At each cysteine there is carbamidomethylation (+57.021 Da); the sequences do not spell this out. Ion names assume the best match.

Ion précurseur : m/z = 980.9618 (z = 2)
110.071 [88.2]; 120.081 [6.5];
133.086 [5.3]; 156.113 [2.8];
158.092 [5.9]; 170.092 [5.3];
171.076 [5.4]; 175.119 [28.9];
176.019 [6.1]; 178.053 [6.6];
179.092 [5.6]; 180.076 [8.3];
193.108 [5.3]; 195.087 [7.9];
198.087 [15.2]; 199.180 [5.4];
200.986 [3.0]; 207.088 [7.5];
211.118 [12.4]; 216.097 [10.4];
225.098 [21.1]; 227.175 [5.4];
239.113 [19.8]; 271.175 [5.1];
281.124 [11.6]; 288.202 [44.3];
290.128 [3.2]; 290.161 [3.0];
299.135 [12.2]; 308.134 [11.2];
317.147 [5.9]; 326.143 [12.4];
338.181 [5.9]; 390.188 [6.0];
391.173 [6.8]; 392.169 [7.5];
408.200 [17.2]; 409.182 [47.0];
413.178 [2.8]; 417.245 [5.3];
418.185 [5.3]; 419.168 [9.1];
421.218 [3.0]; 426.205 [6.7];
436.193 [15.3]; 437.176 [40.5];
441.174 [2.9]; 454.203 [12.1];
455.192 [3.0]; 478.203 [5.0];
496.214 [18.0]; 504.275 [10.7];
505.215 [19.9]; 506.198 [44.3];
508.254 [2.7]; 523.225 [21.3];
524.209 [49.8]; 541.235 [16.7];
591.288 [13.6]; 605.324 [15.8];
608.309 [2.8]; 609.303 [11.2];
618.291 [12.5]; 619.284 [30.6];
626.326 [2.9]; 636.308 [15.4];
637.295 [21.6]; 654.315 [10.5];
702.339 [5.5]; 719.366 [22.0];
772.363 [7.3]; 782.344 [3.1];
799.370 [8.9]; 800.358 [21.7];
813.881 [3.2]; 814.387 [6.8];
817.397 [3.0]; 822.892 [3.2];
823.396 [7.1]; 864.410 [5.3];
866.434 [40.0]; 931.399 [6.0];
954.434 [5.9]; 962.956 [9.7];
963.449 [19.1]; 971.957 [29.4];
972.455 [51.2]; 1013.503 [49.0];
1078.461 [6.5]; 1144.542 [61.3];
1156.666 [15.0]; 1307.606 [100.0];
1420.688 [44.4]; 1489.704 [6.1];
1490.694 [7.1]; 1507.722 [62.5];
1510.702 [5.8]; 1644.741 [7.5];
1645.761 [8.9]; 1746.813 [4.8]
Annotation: y1 = 175.119; y2 = 288.202; y3 = 417.245; y4 = 504.275; y5 = 605.324; y6 = 719.366; y7 = 866.434; y8 = 1013.503; y9 = 1144.542; y10 = 1307.606; y11 = 1420.688; y12 = 1507.722; y13++ = 822.892; b2 = 216.097; b3 = 317.147; b4 = 454.203; b5 = 541.235; b6 = 654.315; y1-NH3 = 158.092; y2-NH3 = 271.175; y6-NH3 = 702.339; y12-H2O = 1489.704; y12-NH3 = 1490.694; y13-H2O++ = 813.881; y13-NH3++ = 814.387; y14-H2O++ = 864.410; b2-H2O = 198.087; b3-H2O = 299.135; b4-H2O = 436.193; b4-NH3 = 437.176; b5-H2O = 523.225; b5-NH3 = 524.209; b6-H2O = 636.308; b6-NH3 = 637.295; b7-H2O = 799.370; b7-NH3 = 800.358; b8-NH3 = 931.399; b9-NH3 = 1078.461; a4 = 426.205; a6 = 626.326; parent-H2O++ = 971.957; parent-NH3++ = 972.455; HS-H2O internal = 207.088; TH-CO internal = 211.118; HS internal = 225.098; TH internal = 239.113; STH-H2O internal = 308.134; STH internal = 326.143; HSI internal = 338.181; STHS internal = 413.178; immonium H = 110.071; immonium F = 120.081
Ranking:
#1 QSTHSIYMFFNTSELR (confidence 99%)
Mods: none; Formula: C87H129N23O27S; Protein: Transforming growth factor beta-1 proprotein (TGFB1, P01137); Protein positions: 126-141; Organism: Homo sapiens; Observed mass: 1959.909 Da; Residues the ladder does not order: Q1-S2

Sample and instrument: The biological source of the sample is Homo sapiens. The sample: material: recombinant latency-associated peptide of TGF-beta1. The digest was prepared with trypsin. Peptide fragmentation: HCD.